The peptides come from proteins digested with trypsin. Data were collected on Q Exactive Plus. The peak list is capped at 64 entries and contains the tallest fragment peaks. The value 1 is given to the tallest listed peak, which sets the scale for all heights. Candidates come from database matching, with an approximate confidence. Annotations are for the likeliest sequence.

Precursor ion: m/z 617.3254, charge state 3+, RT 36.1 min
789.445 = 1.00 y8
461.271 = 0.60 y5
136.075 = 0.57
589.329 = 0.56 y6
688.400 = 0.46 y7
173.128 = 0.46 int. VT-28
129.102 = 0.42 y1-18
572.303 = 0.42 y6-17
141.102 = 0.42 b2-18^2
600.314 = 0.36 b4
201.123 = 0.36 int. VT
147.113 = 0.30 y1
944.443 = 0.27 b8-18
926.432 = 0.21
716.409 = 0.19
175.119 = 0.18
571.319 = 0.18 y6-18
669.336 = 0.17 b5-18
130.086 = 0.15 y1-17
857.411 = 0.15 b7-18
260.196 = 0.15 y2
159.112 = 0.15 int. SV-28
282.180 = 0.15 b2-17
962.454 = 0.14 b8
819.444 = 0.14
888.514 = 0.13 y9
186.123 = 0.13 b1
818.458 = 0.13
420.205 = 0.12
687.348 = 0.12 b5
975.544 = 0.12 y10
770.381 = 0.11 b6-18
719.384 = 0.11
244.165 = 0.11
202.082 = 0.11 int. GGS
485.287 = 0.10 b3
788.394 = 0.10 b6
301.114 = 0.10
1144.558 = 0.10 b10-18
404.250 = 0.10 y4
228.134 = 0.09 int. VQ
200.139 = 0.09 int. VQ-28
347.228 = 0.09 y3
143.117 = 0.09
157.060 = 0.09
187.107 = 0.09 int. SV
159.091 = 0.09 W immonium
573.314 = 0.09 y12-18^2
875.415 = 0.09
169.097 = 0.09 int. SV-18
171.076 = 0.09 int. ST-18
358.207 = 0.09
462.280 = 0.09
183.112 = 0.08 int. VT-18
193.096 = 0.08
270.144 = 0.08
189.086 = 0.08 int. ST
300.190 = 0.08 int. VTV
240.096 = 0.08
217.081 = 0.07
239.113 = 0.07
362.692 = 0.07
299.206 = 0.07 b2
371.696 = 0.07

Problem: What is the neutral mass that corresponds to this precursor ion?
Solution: By the relation M = (m/z − 1.00728) × 3, M is 1848.954 Da.

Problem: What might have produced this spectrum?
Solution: (+57.02)-KIWDSTSSVTVQGGSLK 85% or other 15%

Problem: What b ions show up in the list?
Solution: b1, b2, b3, b4, b5, b6 and b8.

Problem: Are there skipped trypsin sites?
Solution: The count is 1, after K1.

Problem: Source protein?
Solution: Uncharacterized protein (PTTT1_LOCUS37588, A0A8J9X4X0), residues 31 to 47.